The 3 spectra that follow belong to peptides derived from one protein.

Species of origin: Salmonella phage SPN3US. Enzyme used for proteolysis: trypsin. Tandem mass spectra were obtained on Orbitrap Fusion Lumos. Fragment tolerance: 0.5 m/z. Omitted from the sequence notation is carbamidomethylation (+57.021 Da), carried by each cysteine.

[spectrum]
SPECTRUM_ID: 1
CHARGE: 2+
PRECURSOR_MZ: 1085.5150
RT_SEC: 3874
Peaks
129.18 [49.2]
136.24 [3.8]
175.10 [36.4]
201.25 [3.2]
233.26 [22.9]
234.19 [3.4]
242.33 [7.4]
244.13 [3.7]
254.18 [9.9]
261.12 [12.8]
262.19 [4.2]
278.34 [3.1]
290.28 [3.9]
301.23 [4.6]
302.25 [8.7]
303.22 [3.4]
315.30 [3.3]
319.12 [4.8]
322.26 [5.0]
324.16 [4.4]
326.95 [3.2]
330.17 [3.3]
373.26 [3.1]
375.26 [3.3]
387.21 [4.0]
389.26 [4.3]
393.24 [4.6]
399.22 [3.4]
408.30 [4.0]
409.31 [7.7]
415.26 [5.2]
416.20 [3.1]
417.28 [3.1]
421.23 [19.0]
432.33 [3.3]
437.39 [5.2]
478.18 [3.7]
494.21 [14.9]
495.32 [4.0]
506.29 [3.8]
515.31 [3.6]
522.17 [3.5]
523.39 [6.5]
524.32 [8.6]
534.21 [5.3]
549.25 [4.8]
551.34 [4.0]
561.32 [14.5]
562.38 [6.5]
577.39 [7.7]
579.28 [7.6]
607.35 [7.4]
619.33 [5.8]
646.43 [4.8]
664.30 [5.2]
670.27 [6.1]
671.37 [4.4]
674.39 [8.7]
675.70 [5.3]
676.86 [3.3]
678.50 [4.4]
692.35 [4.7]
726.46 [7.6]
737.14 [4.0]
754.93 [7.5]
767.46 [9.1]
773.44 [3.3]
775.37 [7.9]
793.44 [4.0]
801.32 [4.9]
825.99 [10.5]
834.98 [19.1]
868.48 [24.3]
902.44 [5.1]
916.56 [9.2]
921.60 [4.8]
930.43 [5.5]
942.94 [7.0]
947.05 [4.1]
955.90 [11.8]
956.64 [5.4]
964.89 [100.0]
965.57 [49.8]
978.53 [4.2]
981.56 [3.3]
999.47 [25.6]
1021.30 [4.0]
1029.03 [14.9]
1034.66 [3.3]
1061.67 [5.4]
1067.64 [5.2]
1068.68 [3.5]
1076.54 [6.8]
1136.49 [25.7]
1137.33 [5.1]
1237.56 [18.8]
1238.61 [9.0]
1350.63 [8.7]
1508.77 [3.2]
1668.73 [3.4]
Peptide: LKPYCGTLTHMTCLGFDR (prob. 99%)
Interpreted peaks: 175.10 (y1), 242.33 (b2), 290.28 (y2), 322.26 (b3-NH3), 494.21 (y4), 495.32 (y4 M+1), 607.35 (y5), 619.33 (y10++), 726.46 (y12++), 754.93 (y13++), 767.46 (y6), 825.99 (y14-H2O++), 834.98 (y14++), 868.48 (y7), 916.56 (b8-NH3 or y15++), 955.90 (y16-H2O++), 964.89 (y16++), 999.47 (y8), 1029.03 (y17++), 1034.66 (b9), 1076.54 (precursor-H2O++), 1136.49 (y9), 1137.33 (y9 M+1), 1237.56 (y10), 1238.61 (y10 M+1), 1350.63 (y11), 1508.77 (y13), 1668.73 (y14)

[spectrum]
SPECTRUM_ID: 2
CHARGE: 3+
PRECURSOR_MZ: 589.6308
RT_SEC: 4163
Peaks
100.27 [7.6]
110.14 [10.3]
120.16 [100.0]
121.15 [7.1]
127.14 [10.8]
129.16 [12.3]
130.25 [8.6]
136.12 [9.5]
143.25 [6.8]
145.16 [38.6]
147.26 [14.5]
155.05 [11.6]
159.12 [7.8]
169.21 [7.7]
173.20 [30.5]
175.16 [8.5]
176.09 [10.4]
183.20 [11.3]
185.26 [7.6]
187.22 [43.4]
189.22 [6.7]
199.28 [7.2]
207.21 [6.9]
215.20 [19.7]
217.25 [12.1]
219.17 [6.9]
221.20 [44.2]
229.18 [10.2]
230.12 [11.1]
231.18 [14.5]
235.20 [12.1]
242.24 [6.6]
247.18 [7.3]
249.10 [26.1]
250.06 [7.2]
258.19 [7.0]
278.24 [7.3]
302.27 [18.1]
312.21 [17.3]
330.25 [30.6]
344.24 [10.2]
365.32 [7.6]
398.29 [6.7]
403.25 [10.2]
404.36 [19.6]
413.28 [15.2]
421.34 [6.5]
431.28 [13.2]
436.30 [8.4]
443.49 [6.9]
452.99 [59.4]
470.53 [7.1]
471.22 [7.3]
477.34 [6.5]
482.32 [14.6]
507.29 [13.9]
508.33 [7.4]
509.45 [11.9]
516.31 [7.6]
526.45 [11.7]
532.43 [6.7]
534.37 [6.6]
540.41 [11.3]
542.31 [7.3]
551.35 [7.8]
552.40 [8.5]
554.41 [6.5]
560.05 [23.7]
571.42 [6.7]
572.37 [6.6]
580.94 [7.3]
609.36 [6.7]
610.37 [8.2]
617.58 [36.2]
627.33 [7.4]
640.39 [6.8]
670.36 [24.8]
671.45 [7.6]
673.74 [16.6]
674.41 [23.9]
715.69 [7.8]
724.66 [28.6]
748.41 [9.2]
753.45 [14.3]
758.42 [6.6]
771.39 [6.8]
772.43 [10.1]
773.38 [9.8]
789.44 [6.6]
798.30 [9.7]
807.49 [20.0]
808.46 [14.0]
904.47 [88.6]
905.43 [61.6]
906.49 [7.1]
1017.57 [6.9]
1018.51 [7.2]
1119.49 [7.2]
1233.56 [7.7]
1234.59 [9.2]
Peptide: ATFTIDTLPHYAASMK (prob. 99%)
Interpreted peaks: 110.14 (immonium H), 120.16 (immonium F), 129.16 (y1-H2O), 136.12 (immonium Y), 145.16 (a2), 147.26 (y1), 173.20 (b2), 183.20 (y3++), 278.24 (y2), 302.27 (b3-H2O or y8+++), 365.32 (y3), 403.25 (b4-H2O), 421.34 (b4), 436.30 (y4), 452.99 (y8++), 507.29 (y5), 509.45 (y9++), 516.31 (b5-H2O), 534.37 (b5), 540.41 (b10-H2O++), 560.05 (y10++), 617.58 (y11++), 670.36 (y6), 671.45 (y6 M+1), 724.66 (y13++), 798.30 (y14++), 807.49 (y7), 904.47 (y8), 905.43 (y8 M+1), 1017.57 (y9)

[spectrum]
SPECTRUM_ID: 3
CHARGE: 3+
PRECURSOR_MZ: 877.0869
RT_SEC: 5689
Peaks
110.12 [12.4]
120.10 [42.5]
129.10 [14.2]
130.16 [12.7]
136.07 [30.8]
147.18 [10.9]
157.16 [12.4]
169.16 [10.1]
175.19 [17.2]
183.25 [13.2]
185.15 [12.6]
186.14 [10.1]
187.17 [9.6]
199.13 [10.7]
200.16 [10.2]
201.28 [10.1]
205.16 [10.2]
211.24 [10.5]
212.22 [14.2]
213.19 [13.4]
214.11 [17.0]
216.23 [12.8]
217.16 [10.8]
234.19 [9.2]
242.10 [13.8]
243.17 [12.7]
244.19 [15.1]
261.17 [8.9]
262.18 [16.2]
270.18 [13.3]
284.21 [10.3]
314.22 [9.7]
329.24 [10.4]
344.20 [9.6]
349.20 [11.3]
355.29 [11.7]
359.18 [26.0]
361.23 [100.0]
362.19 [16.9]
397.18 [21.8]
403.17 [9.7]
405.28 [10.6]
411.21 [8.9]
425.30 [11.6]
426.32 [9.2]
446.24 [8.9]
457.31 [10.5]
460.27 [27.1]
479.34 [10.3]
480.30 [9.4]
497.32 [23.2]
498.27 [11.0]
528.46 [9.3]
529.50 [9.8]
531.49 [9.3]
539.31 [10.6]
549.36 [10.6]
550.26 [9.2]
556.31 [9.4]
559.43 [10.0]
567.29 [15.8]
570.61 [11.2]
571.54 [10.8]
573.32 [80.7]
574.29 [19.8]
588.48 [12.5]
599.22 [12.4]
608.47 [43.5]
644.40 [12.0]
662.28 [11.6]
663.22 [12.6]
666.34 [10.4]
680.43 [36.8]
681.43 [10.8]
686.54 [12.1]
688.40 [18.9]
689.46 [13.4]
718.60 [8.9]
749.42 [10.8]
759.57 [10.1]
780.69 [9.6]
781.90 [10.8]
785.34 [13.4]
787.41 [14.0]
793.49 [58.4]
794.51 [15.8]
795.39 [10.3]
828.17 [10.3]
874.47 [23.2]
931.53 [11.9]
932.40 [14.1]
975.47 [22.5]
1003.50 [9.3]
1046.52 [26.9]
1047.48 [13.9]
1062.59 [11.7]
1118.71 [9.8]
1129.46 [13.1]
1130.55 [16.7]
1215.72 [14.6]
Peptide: NTITHIIPDGLNFM[+15.9949]ATWDPDWR (prob. 99%)
Interpreted peaks: 110.12 (immonium H), 120.10 (immonium F), 157.16 (y1-H2O), 175.19 (y1), 199.13 (b2-NH3), 216.23 (b2), 284.21 (b5++), 329.24 (b3), 344.20 (y2-NH3), 361.23 (y2), 362.19 (y2 M+1), 539.31 (a5), 549.36 (b5-H2O), 556.31 (y4-NH3), 567.29 (b5), 573.32 (y4), 574.29 (y4 M+1), 588.48 (b11++), 680.43 (b6), 681.43 (b6 M+1), 688.40 (y5), 793.49 (b7), 794.51 (b7 M+1), 828.17 (b15++), 874.47 (y6), 975.47 (y7), 1046.52 (y8), 1047.48 (y8 M+1), 1062.59 (b10)

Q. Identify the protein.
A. Putative radical SAM superfamily protein 1 (SPN3US_0163, G5DEQ6).

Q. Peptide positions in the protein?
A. ATFTIDTLPHYAASMK (173-188), NTITHIIPDGLNFMATWDPDWR (239-260), LKPYCGTLTHMTCLGFDR (276-293).

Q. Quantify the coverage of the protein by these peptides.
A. Coverage: 56 of 442 residues, 13%.